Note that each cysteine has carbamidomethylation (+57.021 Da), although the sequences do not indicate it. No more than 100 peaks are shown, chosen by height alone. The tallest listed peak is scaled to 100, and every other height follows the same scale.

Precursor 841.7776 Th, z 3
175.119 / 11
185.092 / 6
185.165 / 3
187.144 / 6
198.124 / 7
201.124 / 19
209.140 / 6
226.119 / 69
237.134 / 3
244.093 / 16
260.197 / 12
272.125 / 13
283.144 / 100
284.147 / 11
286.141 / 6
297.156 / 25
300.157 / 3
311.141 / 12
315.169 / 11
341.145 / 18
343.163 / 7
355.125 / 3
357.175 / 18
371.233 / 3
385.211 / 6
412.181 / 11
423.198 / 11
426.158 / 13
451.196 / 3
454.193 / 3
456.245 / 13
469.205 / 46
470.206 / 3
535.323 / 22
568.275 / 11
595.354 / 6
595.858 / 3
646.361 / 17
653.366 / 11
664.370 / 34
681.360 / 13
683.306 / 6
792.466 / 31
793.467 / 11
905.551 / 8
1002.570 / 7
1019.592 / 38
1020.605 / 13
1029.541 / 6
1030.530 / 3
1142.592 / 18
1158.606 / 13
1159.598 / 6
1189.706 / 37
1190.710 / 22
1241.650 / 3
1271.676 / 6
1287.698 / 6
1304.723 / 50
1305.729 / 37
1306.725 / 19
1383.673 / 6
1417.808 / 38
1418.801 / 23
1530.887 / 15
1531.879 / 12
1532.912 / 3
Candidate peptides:
#1 FYDPQAGDVLIDGINLKEFQLK, high, 99%
Calculated mass: 2522.3057 Da
Mass error: +2.1 ppm
Intensity explained: 79%
Backbone bonds with an ion: 12 of 21
Neutral mass: 2522.311 Da
Order taken from the database: F1-Y2, P4-V9, G13-I14, F19-Q20, L21-K22
Explained peaks:
m/z 198.12: internal PQ-CO
m/z 226.12: internal PQ
m/z 244.09: internal AGD
m/z 260.20: y2
m/z 272.13: internal GDV
m/z 283.14: a2
m/z 284.15: a2 M+1
m/z 286.14: internal IDG
m/z 297.16: internal PQA
m/z 311.14: b2
m/z 341.15: internal DPQ
m/z 343.16: internal AGDV
m/z 371.23: y3-NH3
m/z 385.21: internal GDVL
m/z 412.18: internal DPQA
m/z 426.16: b3
m/z 469.21: internal PQAGD
m/z 470.21: internal PQAGD M+1
m/z 535.32: y4
m/z 568.28: internal PQAGDV
m/z 595.35: y10(2+)
m/z 595.86: y10(2+) M+1
m/z 646.36: y5-H2O
m/z 664.37: y5
m/z 792.47: y6
m/z 793.47: y6 M+1
m/z 905.55: y7
m/z 1002.57: y8-NH3
m/z 1019.59: y8
m/z 1189.71: y10
m/z 1190.71: y10 M+1
m/z 1287.70: y11-NH3
m/z 1304.72: y11
m/z 1305.73: y11 M+1
m/z 1306.73: y11 M+2
m/z 1417.81: y12
m/z 1418.80: y12 M+1
m/z 1530.89: y13
m/z 1531.88: y13 M+1

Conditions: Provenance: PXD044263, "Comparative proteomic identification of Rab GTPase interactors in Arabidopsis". The sample was taken from Arabidopsis thaliana. Conditions of this sample: strain: Col-0; material: roots; treatment: naphthyl acetic acid; dose: 5 µM; time: 3 days after treatment (17 days growth); medium: 0.3x Murashige and Skoog, 1% sucrose, liquid; extract: anti-GFP co-immunoprecipitation of crosslinked microsomes. The digestion used trypsin. The instrument was Q Exactive.